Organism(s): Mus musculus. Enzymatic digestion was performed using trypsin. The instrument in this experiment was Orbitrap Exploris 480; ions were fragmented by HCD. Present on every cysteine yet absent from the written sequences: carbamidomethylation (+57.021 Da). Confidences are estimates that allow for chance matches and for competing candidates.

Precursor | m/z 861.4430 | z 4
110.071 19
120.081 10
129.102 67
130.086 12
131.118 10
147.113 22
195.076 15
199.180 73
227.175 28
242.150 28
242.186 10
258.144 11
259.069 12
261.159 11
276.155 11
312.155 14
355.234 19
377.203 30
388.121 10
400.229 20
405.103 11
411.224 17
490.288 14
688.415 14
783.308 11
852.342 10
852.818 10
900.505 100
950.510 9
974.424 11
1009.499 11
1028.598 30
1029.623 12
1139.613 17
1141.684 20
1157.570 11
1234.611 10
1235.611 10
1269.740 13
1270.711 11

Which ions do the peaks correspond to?
147.113 [y1 +K], 276.155 [y2 +E], 377.203 [y3 +T], 490.288 [y4 +I], 900.505 [y8], 1028.598 [y9 +K], 1141.684 [y10 +L], 1269.740 [y11 +Q], 950.510 [y16^2+], 1139.613 [y19^2+ +HQL], 227.175 [b2 +IL], 355.234 [b3 +Q], 974.424 [b15^2+], 129.102 [y1-H2O], 130.086 [y1-NH3], 258.144 [y2-H2O], 199.180 [a2], 242.150 [internal-LQ], 242.186 [internal-LK], 312.155 [internal-PDV], 411.224 [internal-PDVV], 110.071 [immonium H]

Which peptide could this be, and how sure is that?
ILQM[Oxidation]EEEYIHQLCEDIIQLKPDVVITEK
Reliability: almost certain